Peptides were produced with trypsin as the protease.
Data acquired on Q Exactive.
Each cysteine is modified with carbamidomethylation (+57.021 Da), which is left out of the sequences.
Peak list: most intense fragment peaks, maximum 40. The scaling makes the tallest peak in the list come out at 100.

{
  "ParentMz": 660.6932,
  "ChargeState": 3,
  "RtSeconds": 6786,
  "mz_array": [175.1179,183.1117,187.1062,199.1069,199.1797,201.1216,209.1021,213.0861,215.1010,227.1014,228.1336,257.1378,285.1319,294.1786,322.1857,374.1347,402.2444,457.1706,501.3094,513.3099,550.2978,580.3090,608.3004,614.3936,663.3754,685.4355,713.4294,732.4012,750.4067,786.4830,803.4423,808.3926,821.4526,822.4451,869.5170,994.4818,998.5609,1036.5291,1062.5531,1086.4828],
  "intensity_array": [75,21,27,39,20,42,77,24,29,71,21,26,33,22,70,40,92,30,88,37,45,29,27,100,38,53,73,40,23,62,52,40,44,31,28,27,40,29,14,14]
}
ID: AHLLDLSAPEM[+15.9949]TALVGGLR
ID confidence: high
Could also be: nothing close
Mods: oxidation on M11
Elemental formula: C86H146N24O27S
Error: +3.4 ppm
Backbone bonds with an ion: 13 of 18
Precursor neutral mass: 1979.058 Da
Residues the ladder does not order: A1-H2, L4-D5, E10-M11, G16-L18
Fragment annotation: y1 at 175.1179 | internal LS-H2O at 183.1117 | internal PE-CO at 199.1069 | internal LS at 201.1216 | b2 at 209.1021 | internal PE at 227.1014 | internal GGL at 228.1336 | b3 at 322.1857 | internal PEM[+15.9949] at 374.1347 | y4 at 402.2444 | y5 at 501.3094 | b5 at 550.2978 | y11²⁺ at 580.3090 | y6 at 614.3936 | b6 at 663.3754 | y7 at 685.4355 | b7-H2O at 732.4012 | b7 at 750.4067 | y8 at 786.4830 | b8-H2O at 803.4423 | b8 at 821.4526 | y9-CH4SO at 869.5170 | y10-CH4SO at 998.5609 | y10 at 1062.5531